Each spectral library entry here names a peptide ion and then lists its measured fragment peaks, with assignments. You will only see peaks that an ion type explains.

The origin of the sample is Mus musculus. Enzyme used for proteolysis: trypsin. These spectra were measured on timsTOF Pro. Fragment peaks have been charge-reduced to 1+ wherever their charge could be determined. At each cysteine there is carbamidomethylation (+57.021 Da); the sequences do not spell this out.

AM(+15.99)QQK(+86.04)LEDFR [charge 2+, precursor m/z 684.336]
283.141 (129) [b3-CH4SO] 322.187 (393) [y2] 419.207 (131) [y3-H2O] 437.213 (1019) [y3] 438.242 (121) [y6-H2O^2] 475.204 (379) [b4] 566.259 (2458) [y4] 566.782 (206) [y8-NH3^2]
640.306 (146) [y9-NH3^2] 679.342 (2192) [y5] 689.335 (415) [b5] 784.416 (112) [b6-H2O] 785.396 (106) [b6-NH3] 802.413 (784) [b6] 893.475 (1090) [y6] 931.461 (554) [b7]
1004.509 (268) [y7-NH3] 1021.539 (812) [y7] 1046.490 (498) [b8] 1132.565 (165) [y8-NH3] 1149.593 (2793) [y8] 1175.557 (108) [b9-H2O] 1367.668 (10000) [prec]
Confidence: probable, 90%

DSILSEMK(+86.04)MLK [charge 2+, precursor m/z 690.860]
201.121 (130) [SI internal] 288.154 (183) [a3] 298.141 (1439) [b3-H2O] 316.149 (555) [b3] 391.238 (226) [y3] 429.234 (740) [b4] 459.266 (144) [K(+86.04)ML internal] 498.259 (134) [b5-H2O]
516.266 (197) [b5] 524.282 (402) [y8-H2O^2] 533.290 (394) [y8^2] 562.252 (243) [SEMK(+86.04) internal] 605.370 (910) [y4] 736.409 (1439) [y5] 865.453 (2603) [y6] 952.486 (10000) [y7]
990.490 (441) [b8] 1065.568 (5898) [y8] 1121.521 (268) [b9] 1178.651 (540) [y9] 1380.707 (359) [prec]
Confidence: probable, 90%

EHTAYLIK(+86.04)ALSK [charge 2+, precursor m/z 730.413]
267.108 (257) [b2] 368.156 (168) [b3] 421.182 (112) [b4-H2O] 439.193 (119) [b4] 584.247 (128) [b5-H2O] 602.258 (150) [b5] 632.398 (265) [y5] 697.331 (137) [b6-H2O]
715.340 (174) [b6] 745.482 (301) [y6] 828.428 (140) [b7] 858.566 (361) [y7] 1021.630 (414) [y8] 1042.559 (146) [b8] 1092.668 (298) [y9] 1193.715 (554) [y10]
1330.775 (235) [y11] 1459.819 (10000) [prec]
Confidence: probable, 90%

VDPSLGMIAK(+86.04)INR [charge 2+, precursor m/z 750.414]
215.103 (142) [b2] 399.188 (132) [b4] 402.245 (161) [y3] 484.278 (185) [a5] 494.260 (911) [b5-H2O] 512.269 (865) [b5] 512.341 (148) [IAK(+86.04)I internal] 569.301 (147) [b6]
616.370 (762) [y4] 687.414 (2390) [y5] 700.331 (396) [b7] 800.501 (902) [y6] 813.418 (573) [b8] 884.442 (324) [b9] 931.550 (258) [y7] 971.533 (145) [y8-NH3]
988.557 (2170) [y8] 1080.558 (147) [b10-H2O] 1101.639 (431) [y9] 1267.695 (574) [y11-H2O] 1285.726 (10000) [y11] 1499.814 (7290) [prec]
Confidence: probable, 90%